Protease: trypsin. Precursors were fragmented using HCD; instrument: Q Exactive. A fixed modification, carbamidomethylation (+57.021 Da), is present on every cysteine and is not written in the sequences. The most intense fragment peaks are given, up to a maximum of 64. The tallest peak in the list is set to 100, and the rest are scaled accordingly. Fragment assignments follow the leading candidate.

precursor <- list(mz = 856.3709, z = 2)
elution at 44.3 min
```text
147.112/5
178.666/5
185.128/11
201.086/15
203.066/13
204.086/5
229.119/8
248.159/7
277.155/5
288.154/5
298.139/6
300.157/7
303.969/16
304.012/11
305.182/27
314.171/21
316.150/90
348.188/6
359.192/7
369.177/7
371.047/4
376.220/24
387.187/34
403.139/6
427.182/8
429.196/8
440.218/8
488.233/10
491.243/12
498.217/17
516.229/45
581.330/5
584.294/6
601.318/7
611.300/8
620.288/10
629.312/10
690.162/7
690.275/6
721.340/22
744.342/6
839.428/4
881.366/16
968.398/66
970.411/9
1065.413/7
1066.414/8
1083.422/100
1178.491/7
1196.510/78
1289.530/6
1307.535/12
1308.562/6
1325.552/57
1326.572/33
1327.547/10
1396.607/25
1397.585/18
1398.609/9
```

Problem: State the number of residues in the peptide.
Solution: It contains 16 residues.

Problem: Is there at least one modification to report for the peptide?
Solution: No, none.

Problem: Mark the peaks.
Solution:
147.112  y1
248.159  y2
305.182  y3
376.220  y4
491.243  y5
620.288  y6
721.340  y7
881.366  y8
968.398  y9
1083.422  y10
1196.510  y11
1325.552  y12
203.066  b2
316.150  b3
387.187  b4
516.229  b5
629.312  b6
744.342  b7
359.192  y4-NH3
1065.413  y10-H2O
1178.491  y11-H2O
1307.535  y12-H2O
298.139  b3-H2O
369.177  b4-H2O
498.217  b5-H2O
611.300  b6-H2O
288.154  a3
488.233  a5
601.318  a6
185.128  internal LA
201.086  internal AE
229.119  internal DL
300.157  internal DLA
314.171  internal LAE
429.196  internal DLAE
1066.414  y10-H2O isotope

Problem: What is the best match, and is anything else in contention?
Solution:
1. SDLAELDSCTEDAGTK (secure)

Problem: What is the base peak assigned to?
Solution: m/z 1083.422 is labelled y10, which refers to the last 10 residues (DSCTEDAGTK), charge 1+.

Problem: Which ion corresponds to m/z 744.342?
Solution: The identity of the m/z 744.342 peak is b7: the first 7 residues (SDLAELD), charge 1+.

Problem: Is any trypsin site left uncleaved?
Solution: No missed sites.